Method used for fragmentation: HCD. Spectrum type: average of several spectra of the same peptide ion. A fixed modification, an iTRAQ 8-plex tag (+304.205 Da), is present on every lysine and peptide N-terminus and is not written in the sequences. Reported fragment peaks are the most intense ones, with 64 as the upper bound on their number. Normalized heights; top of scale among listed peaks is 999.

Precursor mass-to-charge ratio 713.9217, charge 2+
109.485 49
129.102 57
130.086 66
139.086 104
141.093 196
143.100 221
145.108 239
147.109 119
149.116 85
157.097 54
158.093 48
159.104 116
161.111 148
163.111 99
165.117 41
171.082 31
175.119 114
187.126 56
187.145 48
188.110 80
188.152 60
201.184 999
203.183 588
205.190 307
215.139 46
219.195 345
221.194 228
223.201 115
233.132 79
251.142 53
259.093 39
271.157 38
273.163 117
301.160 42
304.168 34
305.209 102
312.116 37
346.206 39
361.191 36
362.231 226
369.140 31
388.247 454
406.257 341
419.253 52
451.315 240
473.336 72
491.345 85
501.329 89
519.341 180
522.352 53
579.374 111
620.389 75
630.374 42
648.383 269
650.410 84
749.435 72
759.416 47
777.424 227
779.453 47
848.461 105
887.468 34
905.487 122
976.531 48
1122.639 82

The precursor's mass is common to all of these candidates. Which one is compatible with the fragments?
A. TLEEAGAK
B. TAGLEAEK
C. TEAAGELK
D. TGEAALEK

Answer: A (TLEEAGAK).

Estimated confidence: 99%
Explained peaks: 305.209 cleaved tag | 406.257 b1 | 451.315 y1 | 491.345 a2 | 501.329 b2-H2O | 519.341 b2 | 522.352 y2 | 579.374 y3 | 620.389 a3 | 630.374 b3-H2O | 648.383 b3 | 650.410 y4 | 749.435 a4 | 759.416 b4-H2O | 777.424 b4 | 779.453 y5 | 848.461 b5 | 887.468 b6-H2O | 905.487 b6